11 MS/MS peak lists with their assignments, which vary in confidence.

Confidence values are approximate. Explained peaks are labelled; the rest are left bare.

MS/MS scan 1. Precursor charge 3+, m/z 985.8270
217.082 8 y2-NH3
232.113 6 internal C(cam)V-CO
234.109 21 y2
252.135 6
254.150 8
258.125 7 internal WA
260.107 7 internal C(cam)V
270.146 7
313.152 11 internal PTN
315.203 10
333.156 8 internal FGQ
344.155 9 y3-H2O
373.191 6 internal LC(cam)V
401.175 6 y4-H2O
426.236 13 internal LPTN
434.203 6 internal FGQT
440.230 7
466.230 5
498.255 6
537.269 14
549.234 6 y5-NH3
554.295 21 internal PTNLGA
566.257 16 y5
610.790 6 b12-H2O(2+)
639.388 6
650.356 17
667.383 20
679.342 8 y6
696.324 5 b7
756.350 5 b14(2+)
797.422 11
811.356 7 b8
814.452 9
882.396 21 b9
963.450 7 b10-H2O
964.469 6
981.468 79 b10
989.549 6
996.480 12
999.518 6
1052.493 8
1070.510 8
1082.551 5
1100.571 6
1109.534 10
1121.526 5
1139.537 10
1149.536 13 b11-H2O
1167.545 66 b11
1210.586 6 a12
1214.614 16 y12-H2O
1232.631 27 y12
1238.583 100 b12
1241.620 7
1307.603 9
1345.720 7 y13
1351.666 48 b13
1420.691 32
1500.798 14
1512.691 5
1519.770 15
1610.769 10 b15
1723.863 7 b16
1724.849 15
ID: ATLDGHTDAVWALC(cam)VLPTNLGAIFGQTN [high, 90%]
PTMs: carbamidomethylation on C14 | Formula: C131H203N35O41S | Monoisotopic mass: 2954.4596 Da | Error: -0.2 ppm | Protein match: PRO11 (pro11, A0A8S8ZGG8) | Location: 536-563 | Cleavage: one end was not made by the enzyme

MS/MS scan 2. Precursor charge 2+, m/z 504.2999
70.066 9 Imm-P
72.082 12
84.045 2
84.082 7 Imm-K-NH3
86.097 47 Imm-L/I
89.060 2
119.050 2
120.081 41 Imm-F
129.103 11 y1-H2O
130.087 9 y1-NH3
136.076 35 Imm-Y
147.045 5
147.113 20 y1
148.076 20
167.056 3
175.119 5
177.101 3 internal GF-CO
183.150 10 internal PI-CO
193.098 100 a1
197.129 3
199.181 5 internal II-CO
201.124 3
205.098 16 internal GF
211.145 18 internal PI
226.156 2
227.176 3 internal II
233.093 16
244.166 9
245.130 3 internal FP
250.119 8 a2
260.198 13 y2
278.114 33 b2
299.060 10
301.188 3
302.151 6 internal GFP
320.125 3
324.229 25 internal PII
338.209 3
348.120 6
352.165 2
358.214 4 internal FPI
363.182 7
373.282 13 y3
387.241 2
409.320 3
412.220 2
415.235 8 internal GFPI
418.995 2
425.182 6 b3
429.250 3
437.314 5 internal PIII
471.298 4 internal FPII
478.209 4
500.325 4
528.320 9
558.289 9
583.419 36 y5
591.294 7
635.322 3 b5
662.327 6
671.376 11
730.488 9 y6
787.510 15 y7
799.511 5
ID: (cam)-YGFPIIIK [high, 85%] / none of these [very low, 15%]
PTMs: carbamidomethylation on the N-terminus | Formula: C51H78N10O11 | Monoisotopic mass: 1006.5852 Da | Error: +0.1 ppm | Protein match: Pyruvate carboxylase (SMACR_05967, A0A8S8ZUM7) | Location: 174-181

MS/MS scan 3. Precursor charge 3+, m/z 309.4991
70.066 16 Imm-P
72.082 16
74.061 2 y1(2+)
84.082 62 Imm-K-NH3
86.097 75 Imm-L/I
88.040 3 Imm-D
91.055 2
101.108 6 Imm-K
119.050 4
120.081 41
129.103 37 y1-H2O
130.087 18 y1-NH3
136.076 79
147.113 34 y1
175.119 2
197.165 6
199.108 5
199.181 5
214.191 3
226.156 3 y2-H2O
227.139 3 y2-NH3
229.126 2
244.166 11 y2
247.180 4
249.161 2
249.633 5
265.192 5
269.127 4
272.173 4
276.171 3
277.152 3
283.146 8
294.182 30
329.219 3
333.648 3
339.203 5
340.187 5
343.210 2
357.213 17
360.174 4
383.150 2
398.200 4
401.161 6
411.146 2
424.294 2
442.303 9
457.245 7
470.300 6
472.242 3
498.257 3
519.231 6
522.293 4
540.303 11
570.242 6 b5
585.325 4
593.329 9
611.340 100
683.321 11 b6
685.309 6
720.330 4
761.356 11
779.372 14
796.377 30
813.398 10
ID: (fo)-IDDTPLPK [low, 50%] / IDDT(fo)PLPK [low, 40%] / none of these [very low, 10%]
Too few site-determining ions to place the modification firmly.
Protein match: Elongation factor 1 alpha-like protein (SMACR_06156, A0A8S8ZEB7) | Location: 135-142

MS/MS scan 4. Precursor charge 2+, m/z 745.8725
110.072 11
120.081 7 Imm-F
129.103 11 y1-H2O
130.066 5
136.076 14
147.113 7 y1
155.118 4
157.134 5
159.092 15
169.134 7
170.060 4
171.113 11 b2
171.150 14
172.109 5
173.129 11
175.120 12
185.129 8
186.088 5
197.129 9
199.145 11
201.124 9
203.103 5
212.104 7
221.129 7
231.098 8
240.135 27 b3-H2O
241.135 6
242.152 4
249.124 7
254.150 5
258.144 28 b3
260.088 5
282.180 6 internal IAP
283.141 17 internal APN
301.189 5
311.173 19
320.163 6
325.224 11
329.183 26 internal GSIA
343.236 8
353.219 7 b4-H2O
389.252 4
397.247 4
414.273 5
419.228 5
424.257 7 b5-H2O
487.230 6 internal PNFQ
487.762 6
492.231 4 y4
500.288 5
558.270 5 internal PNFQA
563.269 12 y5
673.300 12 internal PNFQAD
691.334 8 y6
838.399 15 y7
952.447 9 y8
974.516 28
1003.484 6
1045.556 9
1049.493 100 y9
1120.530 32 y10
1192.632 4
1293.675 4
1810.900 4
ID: LGSIAPNFQADT(fo)TK [low, 45%] / LGSIAPNFQADTT(fo)K [low, 45%]
Too few site-determining ions to place the modification firmly.
Protein match: Thioredoxin domain-containing protein (SMACR_07435, A0A8S8ZLW2) | Location: 12-25

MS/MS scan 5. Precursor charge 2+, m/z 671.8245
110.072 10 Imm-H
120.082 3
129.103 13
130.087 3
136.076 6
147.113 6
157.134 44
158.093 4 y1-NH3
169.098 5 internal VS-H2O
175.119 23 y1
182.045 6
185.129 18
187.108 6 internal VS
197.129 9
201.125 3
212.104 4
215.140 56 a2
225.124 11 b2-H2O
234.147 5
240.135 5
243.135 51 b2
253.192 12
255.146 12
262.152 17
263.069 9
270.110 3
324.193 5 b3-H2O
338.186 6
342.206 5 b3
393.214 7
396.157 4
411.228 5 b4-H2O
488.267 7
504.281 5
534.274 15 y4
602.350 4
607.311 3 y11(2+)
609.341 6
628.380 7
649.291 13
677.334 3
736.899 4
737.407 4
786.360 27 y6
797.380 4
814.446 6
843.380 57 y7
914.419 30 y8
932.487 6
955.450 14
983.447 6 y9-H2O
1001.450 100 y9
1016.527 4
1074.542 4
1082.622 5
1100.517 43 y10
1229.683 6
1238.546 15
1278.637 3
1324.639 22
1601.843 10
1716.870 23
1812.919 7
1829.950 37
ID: ELVSAGHDMS(fo)LR [high, 85%] / none of these [very low, 15%]
PTMs: formylation on S10 | Formula: C55H91N17O20S | Monoisotopic mass: 1341.6347 Da | Error: -0.2 ppm | Protein match: PRO11 (pro11, A0A8S8ZGG8) | Location: 784-795

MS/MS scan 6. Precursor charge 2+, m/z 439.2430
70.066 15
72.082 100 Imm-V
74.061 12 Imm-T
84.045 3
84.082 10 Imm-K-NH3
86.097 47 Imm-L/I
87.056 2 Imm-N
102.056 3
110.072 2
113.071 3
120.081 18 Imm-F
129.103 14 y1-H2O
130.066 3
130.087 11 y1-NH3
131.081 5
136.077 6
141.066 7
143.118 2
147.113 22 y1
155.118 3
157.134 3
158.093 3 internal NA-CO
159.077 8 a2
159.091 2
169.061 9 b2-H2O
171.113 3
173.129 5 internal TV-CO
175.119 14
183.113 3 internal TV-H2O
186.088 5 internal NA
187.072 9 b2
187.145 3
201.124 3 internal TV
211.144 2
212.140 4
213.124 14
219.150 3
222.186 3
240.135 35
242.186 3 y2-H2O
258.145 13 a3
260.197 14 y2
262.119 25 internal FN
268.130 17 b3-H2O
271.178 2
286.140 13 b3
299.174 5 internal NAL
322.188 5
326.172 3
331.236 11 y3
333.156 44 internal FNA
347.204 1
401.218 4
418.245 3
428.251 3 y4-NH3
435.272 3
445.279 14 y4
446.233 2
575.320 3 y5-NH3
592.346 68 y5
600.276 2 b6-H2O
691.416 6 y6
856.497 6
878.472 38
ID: (fo)-GTVFNALK [moderate, 65%] / GT(fo)VFNALK [very low, 25%] / none of these [very low, 10%]
Too few site-determining ions to place the modification firmly.

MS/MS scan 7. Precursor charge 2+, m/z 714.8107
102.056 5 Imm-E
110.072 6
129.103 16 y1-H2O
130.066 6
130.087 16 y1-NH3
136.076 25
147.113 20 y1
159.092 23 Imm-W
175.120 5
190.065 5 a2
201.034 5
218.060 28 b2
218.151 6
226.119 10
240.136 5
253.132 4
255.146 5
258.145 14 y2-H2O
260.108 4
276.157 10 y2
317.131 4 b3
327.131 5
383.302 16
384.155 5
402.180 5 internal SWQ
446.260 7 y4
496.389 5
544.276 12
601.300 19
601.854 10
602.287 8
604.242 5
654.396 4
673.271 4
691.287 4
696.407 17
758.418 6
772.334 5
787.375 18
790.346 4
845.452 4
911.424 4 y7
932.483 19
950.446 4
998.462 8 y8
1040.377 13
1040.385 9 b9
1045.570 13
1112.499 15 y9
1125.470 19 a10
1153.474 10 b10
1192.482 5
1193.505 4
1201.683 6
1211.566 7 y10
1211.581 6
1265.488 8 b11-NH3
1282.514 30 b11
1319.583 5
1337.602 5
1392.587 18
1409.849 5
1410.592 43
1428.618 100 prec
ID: GC(cam)VNSWQEGLEK and a sodium ion in place of a proton (+21.982 Da), position not fixed by the fragments [high, 90%]
Protein match: Biotin carboxylase (SMACR_09567, A0A8S8ZG96) | Location: 222-233

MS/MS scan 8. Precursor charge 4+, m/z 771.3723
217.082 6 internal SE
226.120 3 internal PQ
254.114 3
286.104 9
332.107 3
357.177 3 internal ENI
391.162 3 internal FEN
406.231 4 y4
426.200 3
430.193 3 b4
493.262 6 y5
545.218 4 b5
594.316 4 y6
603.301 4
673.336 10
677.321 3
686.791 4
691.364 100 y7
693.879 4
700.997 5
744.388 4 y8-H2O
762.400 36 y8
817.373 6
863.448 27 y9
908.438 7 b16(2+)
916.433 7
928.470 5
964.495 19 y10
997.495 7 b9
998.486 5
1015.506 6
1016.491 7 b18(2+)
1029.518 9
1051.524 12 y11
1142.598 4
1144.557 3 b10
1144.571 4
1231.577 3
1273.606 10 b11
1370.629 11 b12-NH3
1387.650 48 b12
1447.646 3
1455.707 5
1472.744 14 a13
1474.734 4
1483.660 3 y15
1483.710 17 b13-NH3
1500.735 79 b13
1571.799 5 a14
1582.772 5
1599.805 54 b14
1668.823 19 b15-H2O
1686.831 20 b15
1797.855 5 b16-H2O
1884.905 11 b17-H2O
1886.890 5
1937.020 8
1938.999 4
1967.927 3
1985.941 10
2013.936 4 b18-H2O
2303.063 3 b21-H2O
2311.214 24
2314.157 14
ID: KEGDDKPQVFENIVSEST(fo)STTAPTSSATK [low, 45%] / KEGDDKPQVFENIVSES(fo)TSTTAPTSSATK [low, 40%]
Too few site-determining ions to place the modification firmly.
Protein match: Uncharacterized protein (SMACR_01282, A0A8S8ZXI4) | Location: 585-613

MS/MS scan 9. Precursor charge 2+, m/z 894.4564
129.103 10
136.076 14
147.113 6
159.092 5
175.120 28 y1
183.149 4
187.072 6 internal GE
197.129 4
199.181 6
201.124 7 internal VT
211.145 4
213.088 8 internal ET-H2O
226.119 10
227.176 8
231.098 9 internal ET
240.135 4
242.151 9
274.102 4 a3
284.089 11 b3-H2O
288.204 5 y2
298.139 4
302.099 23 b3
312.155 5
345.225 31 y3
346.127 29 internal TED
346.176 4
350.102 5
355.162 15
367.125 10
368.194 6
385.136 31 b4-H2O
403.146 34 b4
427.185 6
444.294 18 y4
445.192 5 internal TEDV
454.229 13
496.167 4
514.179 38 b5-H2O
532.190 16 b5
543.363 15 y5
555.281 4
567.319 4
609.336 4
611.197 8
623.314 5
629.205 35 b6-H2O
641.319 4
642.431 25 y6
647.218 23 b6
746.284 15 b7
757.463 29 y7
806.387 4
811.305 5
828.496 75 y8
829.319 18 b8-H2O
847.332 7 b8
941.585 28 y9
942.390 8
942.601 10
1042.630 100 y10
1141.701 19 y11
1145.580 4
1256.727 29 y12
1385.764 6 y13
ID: (fo)-SGETEDVTIADVVVGIR [moderate, 70%] / S(fo)GETEDVTIADVVVGIR [very low, 15%] / none of these [very low, 15%]
Too few site-determining ions to place the modification firmly.
Protein match: Enolase (SMACR_00379, A0A8S8ZQ61) | Location: 377-393

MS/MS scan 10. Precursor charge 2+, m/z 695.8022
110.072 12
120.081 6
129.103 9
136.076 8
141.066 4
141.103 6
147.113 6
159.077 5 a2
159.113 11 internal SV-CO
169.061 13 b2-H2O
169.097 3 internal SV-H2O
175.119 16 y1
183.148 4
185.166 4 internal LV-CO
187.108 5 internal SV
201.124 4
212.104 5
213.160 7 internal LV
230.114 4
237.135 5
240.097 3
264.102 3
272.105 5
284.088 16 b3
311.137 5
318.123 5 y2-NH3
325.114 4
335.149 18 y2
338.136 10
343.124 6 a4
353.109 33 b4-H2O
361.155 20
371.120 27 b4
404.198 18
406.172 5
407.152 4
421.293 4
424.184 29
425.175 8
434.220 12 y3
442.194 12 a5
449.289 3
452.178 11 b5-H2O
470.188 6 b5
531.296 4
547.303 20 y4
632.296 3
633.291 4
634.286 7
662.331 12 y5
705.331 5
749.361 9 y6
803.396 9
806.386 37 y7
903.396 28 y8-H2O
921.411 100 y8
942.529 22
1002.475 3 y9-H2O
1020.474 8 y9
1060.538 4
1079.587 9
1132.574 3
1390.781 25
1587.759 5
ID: EGD(-h2o)SVDGSDLVC(cam)R [moderate, 75%] / E(-h2o)GDSVDGSDLVC(cam)R [very low, 10%] / EGDS(-h2o)VDGSDLVC(cam)R [very low, 5%]
Too few site-determining ions to place the modification firmly.
Protein match: Pyruvate carboxylase (SMACR_05967, A0A8S8ZUM7) | Location: 1134-1146

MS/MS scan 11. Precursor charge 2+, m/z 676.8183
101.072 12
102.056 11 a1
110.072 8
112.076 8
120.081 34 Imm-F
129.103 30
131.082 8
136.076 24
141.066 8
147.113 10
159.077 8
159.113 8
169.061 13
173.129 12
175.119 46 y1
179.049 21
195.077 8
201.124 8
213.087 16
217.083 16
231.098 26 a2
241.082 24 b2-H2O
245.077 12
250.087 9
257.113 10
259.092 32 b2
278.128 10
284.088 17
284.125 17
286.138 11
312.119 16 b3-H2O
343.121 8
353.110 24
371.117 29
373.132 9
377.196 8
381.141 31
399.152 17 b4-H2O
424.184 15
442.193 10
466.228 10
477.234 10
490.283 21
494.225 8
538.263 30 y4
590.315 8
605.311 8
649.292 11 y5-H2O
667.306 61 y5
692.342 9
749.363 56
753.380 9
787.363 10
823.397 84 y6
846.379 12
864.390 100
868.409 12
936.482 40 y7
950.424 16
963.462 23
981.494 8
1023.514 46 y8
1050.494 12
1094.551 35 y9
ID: EEASLK(fo)ESFER [high, 90%]
PTMs: formylation on K6 | Formula: C57H89N15O23 | Monoisotopic mass: 1351.6256 Da | Error: -2.6 ppm | Protein match: Pyruvate carboxylase (SMACR_05967, A0A8S8ZUM7) | Location: 196-206

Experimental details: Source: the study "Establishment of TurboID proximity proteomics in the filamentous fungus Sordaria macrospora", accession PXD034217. Sample source (organism): Sordaria macrospora. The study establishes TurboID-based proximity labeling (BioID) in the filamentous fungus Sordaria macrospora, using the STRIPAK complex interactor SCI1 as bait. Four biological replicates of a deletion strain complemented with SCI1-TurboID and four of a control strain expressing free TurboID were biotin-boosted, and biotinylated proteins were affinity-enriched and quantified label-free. Peptides were generated by digestion with trypsin. MS instrument: Q Exactive HF. Where isotope peaks gave a fragment's charge, it was converted to its singly charged m/z.